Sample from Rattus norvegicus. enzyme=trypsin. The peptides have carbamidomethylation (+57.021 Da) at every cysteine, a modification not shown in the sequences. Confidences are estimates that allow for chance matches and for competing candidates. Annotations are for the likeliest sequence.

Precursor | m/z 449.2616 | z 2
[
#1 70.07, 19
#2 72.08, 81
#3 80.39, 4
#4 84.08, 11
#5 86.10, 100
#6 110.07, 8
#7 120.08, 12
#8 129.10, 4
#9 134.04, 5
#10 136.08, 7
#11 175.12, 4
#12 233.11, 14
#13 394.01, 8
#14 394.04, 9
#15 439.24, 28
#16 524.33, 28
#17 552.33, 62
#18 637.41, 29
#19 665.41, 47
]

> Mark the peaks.
70.07 -> Imm-P, 72.08 -> Imm-V, 86.10 -> Imm-L/I, 134.04 -> y1, 233.11 -> y2, 439.24 -> b4, 524.33 -> a5, 552.33 -> b5, 637.41 -> a6, 665.41 -> b6

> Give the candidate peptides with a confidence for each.
RPANILVD
Confidence: 0.98
Could also be: -

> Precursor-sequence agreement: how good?
Taking 449.2613 as the calculated m/z, the error equals +0.8 ppm.